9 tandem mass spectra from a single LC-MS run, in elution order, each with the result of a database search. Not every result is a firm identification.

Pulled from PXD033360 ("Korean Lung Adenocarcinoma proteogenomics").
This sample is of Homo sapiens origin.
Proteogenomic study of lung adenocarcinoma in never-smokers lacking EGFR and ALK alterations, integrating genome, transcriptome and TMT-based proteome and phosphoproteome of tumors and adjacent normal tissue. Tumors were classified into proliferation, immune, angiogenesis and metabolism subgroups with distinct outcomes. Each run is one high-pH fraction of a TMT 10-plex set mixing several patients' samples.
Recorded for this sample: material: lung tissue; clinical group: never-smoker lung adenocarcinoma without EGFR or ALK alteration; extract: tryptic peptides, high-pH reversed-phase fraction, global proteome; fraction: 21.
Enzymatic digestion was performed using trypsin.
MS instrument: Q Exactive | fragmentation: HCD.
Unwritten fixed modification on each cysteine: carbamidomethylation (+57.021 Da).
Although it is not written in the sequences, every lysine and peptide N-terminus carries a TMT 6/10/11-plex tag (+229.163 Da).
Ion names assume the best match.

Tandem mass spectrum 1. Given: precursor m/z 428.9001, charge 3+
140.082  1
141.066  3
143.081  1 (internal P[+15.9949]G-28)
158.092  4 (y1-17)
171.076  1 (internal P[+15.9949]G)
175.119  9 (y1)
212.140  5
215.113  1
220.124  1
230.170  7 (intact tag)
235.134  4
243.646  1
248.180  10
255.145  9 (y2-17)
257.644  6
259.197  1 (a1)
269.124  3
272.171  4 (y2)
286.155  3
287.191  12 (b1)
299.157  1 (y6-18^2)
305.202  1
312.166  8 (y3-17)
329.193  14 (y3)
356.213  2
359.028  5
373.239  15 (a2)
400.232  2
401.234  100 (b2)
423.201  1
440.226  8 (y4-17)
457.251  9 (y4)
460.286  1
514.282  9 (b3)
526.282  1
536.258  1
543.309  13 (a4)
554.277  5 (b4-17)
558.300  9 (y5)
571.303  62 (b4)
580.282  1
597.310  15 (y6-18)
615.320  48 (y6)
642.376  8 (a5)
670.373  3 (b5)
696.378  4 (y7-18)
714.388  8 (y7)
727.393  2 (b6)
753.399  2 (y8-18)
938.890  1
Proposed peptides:
#1 GNP[+15.9949]GVGTQGPR | 90%
Monoisotopic mass: 1283.6785 Da; Mass error: -0.0 ppm; Share of listed intensity explained: 87%; Protein: Collagen alpha-1(XIV) chain (COL14A1, Q05707); Residues: 1702-1712; Measured neutral mass: 1283.678 Da

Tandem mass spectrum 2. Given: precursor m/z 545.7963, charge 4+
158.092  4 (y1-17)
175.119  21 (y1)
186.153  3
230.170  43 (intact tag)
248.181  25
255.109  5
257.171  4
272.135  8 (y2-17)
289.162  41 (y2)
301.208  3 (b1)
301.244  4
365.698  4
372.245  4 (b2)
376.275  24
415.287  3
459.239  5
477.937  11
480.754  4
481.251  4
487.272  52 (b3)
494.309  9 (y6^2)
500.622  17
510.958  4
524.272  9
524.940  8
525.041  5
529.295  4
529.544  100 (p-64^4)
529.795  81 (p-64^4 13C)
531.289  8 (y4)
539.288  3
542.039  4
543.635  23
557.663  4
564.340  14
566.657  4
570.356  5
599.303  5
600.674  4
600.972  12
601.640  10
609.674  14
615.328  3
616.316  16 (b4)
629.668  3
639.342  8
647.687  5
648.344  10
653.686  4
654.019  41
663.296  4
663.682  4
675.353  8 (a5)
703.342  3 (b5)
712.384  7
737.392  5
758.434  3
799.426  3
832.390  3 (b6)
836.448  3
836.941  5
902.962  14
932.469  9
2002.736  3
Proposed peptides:
#1 AADESERGM[+15.9949]KVIENR as its M+1 isotope | 99%
Monoisotopic mass: 2178.1469 Da; Share of listed intensity explained: 52%; Measured neutral mass: 2179.156 Da (M+1 peak)

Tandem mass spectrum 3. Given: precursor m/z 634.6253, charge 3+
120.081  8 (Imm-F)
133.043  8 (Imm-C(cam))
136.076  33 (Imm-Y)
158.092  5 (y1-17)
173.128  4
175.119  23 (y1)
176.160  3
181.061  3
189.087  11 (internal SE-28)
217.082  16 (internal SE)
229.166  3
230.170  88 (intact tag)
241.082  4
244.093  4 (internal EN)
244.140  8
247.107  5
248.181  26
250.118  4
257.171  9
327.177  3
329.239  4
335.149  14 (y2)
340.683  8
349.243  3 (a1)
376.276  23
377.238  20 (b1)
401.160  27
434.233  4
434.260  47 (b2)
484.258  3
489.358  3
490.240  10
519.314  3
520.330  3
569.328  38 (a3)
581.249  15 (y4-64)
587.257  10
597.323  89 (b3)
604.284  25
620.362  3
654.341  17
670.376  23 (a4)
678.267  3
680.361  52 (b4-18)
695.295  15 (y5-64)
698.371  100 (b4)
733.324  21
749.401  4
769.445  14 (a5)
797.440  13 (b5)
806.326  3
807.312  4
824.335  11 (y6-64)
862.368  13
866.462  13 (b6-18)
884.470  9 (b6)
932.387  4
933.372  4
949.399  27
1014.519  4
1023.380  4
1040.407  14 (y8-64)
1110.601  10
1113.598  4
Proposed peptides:
#1 FGYTVSEENYM[+15.9949]CR as its M+1 isotope | 85%
Monoisotopic mass: 1899.8334 Da; Share of listed intensity explained: 68%; Protein: Glucosamine 6-phosphate N-acetyltransferase (GNPNAT1, Q96EK6); Residues: 168-180; Measured neutral mass: 1900.854 Da (M+1 peak)

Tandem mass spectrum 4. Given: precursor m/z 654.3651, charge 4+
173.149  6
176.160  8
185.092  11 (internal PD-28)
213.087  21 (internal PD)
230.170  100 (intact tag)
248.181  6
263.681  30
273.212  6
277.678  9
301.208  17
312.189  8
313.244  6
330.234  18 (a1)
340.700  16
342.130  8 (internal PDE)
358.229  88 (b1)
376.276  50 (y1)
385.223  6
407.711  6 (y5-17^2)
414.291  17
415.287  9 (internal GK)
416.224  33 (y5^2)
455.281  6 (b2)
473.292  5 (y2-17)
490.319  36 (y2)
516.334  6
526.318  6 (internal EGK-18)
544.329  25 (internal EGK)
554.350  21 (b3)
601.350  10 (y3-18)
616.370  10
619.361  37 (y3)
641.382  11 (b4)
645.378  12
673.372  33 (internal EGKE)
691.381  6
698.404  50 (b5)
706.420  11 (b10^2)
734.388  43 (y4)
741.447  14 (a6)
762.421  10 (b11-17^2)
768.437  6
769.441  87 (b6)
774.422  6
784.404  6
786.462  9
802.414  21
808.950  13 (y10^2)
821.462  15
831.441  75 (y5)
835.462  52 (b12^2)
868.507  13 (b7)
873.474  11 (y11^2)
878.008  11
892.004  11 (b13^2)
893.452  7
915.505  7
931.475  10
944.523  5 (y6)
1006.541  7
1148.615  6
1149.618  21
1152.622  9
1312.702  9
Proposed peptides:
#1 QPVSGAVEGKEELPDENK as its M+1 isotope | 99%
Monoisotopic mass: 2612.4266 Da; Share of listed intensity explained: 74%; Protein: Caveolae-associated protein 2 (CAVIN2, O95810); Residues: 174-191; Measured neutral mass: 2613.431 Da (M+1 peak)

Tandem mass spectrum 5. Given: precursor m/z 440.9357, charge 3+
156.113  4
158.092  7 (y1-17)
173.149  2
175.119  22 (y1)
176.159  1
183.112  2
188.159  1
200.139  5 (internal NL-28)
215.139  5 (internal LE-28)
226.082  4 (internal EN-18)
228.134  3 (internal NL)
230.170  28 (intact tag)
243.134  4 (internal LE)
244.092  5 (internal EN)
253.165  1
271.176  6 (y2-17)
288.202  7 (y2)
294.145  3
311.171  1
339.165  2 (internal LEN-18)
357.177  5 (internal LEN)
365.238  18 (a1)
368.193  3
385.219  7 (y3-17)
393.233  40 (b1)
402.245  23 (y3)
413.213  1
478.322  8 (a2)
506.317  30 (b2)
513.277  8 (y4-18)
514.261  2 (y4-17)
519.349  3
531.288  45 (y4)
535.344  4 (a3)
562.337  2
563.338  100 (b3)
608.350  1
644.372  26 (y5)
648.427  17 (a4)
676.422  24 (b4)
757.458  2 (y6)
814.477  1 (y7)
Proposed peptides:
#1 YLGLLENLR as its M+1 isotope | 99%
Monoisotopic mass: 1318.7812 Da; Share of listed intensity explained: 94%; Protein: Unconventional myosin-Ic (MYO1C, O00159); Residues: 648-656; Measured neutral mass: 1319.785 Da (M+1 peak)

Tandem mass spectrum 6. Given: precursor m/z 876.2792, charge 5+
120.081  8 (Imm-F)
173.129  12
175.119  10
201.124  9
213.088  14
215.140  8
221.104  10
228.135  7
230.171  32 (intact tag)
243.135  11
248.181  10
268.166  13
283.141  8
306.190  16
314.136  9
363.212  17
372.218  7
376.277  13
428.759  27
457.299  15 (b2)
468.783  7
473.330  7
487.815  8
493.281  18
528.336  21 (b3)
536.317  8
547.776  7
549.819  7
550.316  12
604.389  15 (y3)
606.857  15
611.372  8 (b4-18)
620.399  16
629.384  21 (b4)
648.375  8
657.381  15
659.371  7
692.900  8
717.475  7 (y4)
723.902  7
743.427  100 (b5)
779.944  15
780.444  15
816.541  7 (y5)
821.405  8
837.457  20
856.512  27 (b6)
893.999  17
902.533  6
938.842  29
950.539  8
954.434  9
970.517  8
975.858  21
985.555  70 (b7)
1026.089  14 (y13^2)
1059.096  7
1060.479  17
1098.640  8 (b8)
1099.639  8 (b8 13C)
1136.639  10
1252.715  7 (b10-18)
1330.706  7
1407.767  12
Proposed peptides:
#1 LNATNIELATVQP[+15.9949]GQNFHMFTKEELEEVIKDI as its M+2 isotope | 65%
#2 LNATNIELATVQPGQNFHM[+15.9949]FTKEELEEVIKDI as its M+2 isotope | 20%
The doubt is over which residue is modified.
Protein: Proteasome subunit alpha type-5 (PSMA5, P28066); Residues: 210-241; Measured neutral mass: 4376.360 Da (M+2 peak)

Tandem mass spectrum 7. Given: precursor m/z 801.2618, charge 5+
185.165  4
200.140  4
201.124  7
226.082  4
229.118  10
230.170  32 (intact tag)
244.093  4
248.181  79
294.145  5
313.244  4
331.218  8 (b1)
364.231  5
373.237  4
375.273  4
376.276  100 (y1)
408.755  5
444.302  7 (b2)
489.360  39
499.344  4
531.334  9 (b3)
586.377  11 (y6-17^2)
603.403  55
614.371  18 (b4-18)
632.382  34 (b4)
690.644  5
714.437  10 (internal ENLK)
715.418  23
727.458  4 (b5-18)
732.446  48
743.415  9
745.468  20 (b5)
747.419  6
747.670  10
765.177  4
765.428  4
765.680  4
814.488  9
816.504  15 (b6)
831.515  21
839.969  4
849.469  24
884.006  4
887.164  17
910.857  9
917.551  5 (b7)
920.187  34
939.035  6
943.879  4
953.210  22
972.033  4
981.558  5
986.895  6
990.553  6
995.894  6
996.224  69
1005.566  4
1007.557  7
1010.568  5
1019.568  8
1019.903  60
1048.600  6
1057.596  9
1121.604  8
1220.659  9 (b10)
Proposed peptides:
#1 TLSTIATSTDAASVVHSTDLVVEAIVENLKVK as its M+3 isotope | 70%
#2 TLSTIATSTDAASVVHSTDLVVEAIVEN[+0.9840]LKVK as its M+2 isotope | 20%
The 1 Da shift has two readings: isotope or deamidation.
Protein: Hydroxyacyl-coenzyme A dehydrogenase, mitochondrial (HADH, Q16836); Residues: 96-127; Measured neutral mass: 4001.273 Da (M+3 peak)

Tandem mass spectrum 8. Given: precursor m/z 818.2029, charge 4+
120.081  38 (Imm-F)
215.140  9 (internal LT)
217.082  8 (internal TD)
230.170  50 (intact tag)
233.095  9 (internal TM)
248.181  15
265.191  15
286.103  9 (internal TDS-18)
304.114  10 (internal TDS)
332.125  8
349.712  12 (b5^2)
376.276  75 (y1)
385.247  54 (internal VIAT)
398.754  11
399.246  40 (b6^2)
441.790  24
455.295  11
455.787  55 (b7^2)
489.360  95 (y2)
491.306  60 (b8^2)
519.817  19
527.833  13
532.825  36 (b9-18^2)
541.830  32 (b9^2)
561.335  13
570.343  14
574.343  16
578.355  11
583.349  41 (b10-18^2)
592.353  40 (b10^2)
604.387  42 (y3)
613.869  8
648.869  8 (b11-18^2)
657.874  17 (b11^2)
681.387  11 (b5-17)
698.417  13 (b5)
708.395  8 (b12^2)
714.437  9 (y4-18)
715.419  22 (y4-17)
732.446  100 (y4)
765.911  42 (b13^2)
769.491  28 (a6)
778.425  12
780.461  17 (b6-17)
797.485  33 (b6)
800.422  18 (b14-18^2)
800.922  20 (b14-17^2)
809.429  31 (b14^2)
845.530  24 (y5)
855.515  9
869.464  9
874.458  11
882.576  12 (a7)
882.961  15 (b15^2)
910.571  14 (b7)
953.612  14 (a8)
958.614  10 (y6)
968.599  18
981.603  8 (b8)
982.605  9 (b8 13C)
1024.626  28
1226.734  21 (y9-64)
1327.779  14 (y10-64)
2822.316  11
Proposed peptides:
#1 RGPTGVIATTMTDSFLTGQM[+15.9949]LLQDLK as its M+1 isotope | 90%
Monoisotopic mass: 3267.7613 Da; Share of listed intensity explained: 82%; Protein: NADPH:adrenodoxin oxidoreductase, mitochondrial (FDXR, P22570); Residues: 401-426; Measured neutral mass: 3268.782 Da (M+1 peak)

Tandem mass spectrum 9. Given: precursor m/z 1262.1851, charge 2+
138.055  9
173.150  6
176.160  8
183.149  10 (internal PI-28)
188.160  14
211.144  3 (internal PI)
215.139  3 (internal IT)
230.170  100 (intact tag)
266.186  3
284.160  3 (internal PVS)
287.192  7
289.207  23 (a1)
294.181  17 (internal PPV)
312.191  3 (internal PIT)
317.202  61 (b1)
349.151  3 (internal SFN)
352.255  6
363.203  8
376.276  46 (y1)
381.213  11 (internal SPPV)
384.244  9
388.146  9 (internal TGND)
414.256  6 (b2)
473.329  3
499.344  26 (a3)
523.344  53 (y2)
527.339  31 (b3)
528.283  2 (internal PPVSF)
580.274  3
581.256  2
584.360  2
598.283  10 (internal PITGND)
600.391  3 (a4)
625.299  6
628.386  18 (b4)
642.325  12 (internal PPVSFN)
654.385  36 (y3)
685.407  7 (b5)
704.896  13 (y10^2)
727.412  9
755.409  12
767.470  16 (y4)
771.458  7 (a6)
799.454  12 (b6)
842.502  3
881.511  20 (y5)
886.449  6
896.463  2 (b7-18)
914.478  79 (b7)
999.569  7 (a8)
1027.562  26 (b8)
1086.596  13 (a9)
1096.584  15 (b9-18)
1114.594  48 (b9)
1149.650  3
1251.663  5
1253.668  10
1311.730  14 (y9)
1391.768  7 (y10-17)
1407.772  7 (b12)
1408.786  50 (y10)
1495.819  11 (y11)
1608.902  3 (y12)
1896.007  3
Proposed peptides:
#1 SPITGNDLSPPVSFNLMFK as its M+1 isotope | 99%
Monoisotopic mass: 2521.3656 Da; Share of listed intensity explained: 86%; Protein: Glycine--tRNA ligase (GARS1, P41250); Residues: 265-283; Measured neutral mass: 2522.356 Da (M+1 peak)